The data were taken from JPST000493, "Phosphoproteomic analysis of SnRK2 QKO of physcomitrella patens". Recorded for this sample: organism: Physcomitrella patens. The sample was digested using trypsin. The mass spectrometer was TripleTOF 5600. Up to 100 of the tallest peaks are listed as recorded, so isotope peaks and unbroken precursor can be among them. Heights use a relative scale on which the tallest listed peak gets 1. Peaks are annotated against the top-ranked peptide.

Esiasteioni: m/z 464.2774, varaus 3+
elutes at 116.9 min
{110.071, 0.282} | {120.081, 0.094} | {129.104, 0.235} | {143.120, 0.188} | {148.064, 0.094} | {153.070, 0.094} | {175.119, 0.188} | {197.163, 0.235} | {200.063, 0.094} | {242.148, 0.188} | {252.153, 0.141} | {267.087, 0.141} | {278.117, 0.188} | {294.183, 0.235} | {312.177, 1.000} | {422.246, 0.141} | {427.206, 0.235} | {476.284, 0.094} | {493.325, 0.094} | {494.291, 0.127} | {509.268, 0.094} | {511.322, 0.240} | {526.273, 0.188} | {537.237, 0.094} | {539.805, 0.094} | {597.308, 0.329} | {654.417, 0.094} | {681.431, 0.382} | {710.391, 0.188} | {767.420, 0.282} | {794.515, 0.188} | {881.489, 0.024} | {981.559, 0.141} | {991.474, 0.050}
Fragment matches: 110.071 = immonium H, 175.119 = y1, 242.148 = GIA internal, 312.177 = y2, 427.206 = y3, 494.291 = b5-NH3, 511.322 = b5, 526.273 = y4, 539.805 = y10(2+), 597.308 = y5, 681.431 = b7, 710.391 = y6, 767.420 = y7, 794.515 = b8, 981.559 = y9
First choice: KLAPTIGIAVDHR
Reliability: high
Other candidates: none close
Mods: none | Molecular formula: C62H107N19O17 | Theoretical neutral mass: 1389.8092 Da | Precursor error: +0.8 ppm | Bond coverage: 10 of 12 | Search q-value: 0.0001 | Neutral mass: 1389.810 Da | Residues whose order the peaks leave open: K1-A3